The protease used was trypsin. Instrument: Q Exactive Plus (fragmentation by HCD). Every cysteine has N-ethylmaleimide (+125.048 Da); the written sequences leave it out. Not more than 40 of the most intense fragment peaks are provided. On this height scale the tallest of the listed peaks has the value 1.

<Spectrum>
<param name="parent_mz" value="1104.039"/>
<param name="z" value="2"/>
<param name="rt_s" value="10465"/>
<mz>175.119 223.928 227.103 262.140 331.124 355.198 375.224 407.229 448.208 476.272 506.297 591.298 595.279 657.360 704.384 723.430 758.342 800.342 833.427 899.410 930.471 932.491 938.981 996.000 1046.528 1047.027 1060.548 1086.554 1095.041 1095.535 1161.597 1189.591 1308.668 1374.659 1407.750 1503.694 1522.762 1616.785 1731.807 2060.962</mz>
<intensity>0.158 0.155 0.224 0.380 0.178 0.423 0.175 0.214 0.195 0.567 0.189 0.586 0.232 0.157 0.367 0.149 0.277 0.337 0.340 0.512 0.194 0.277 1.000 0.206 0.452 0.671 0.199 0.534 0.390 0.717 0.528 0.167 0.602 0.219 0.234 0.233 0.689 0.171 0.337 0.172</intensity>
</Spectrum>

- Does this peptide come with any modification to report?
  No, nothing to report.

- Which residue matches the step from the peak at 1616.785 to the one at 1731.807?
  Gap: 115.022 | Match: aspartate (D) | Residue mass: 115.027

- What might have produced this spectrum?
  DTNPEKDVFTQVEIDTLDK
Match probability: 99%

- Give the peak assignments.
  y16++: 938.981
prec-NH3++: 1095.535
y13: 1522.762
y18++ iso1: 1047.027
y11: 1308.668
y5: 591.298
y4: 476.272
y10: 1161.597
b8: 899.410
y18++: 1046.528
PEK internal: 355.198
prec-H2O++: 1095.041
y2: 262.140
y6: 704.384
y7: 833.427
b15: 1731.807
b7: 800.342
y8: 932.491
y12: 1407.750
b13: 1503.694
PE internal: 227.103
b12: 1374.659
y17++: 996.000
y9: 1060.548
y16-NH3++: 930.471
b3: 331.124
y3: 375.224
b18: 2060.962
b14: 1616.785